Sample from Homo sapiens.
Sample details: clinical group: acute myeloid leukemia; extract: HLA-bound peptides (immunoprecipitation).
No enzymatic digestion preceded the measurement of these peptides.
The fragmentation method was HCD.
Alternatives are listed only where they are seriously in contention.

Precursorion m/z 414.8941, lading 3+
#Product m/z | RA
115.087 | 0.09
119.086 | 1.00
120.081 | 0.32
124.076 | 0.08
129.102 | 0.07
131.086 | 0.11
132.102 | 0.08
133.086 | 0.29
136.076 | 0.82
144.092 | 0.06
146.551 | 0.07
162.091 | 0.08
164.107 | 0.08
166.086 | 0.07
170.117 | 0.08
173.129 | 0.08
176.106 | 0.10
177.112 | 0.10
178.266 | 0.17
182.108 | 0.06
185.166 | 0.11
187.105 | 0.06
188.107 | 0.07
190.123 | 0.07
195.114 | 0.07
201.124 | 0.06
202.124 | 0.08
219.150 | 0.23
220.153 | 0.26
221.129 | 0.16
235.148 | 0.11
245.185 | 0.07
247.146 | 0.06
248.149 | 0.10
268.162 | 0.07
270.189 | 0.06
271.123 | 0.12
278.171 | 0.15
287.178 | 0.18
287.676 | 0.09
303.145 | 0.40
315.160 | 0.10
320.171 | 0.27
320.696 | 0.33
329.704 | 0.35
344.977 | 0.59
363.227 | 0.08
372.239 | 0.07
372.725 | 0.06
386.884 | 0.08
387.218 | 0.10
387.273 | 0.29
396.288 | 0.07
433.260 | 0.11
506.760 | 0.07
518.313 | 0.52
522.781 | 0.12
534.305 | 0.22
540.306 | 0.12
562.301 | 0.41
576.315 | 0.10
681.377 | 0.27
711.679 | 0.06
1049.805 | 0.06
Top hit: YRLEYMRVL
P(correct): 0.99
Mods: none | Error: +1.1 ppm | Share of listed intensity explained: 34% | Backbone bonds with an ion: 8 of 8 | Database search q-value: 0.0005 | Source protein: Phosphatidylinositol 4-kinase alpha (PI4KA, P42356) | Protein positions: 897-905 | Species: Homo sapiens | Precursor neutral mass: 1241.660 Da
Fragment ions: y(1) 132.10 | y(3) 387.27 | y(4) 518.31 | y(5) 681.38 | y(8)^2 540.31 | b(2) 320.17 | b(3) 433.26 | b(4) 562.30 | b(7)^2 506.76 | b(2)-17 303.15 | a(4) 534.31 | int MRV 387.22 | immonium Y 136.08